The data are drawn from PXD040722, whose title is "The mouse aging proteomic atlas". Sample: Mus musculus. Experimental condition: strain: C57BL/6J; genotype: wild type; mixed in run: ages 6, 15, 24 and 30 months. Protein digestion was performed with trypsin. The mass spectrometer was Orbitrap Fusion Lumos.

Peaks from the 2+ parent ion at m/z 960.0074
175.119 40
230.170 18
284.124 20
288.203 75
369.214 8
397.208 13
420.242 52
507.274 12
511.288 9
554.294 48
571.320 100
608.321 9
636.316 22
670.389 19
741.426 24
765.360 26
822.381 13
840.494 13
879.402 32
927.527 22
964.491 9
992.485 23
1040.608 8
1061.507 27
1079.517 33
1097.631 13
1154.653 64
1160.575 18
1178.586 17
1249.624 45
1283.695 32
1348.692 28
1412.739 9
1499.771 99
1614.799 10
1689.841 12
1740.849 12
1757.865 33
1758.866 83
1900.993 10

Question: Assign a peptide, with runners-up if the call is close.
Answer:
- [+304.2071]-DSEEGGLSVAVPGEIR: confident

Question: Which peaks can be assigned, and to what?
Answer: 175.119 -> y1, 284.124 -> internal PGE, 288.203 -> y2, 397.208 -> internal PGEI, 420.242 -> b1, 507.274 -> b2, 554.294 -> y5-NH3, 571.320 -> y5, 608.321 -> a3, 636.316 -> b3, 670.389 -> y6, 741.426 -> y7, 765.360 -> b4, 822.381 -> b5, 840.494 -> y8, 879.402 -> b6, 927.527 -> y9, 964.491 -> a7, 992.485 -> b7, 1040.608 -> y10, 1061.507 -> b8-H2O, 1079.517 -> b8, 1097.631 -> y11, 1154.653 -> y12, 1160.575 -> b9-H2O, 1178.586 -> b9, 1249.624 -> b10, 1283.695 -> y13, 1348.692 -> b11, 1412.739 -> y14, 1499.771 -> y15

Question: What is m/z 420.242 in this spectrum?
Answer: The peak at m/z 420.242 comes from b1, that is, the first residue (D), charge 1+.

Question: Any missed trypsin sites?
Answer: None present.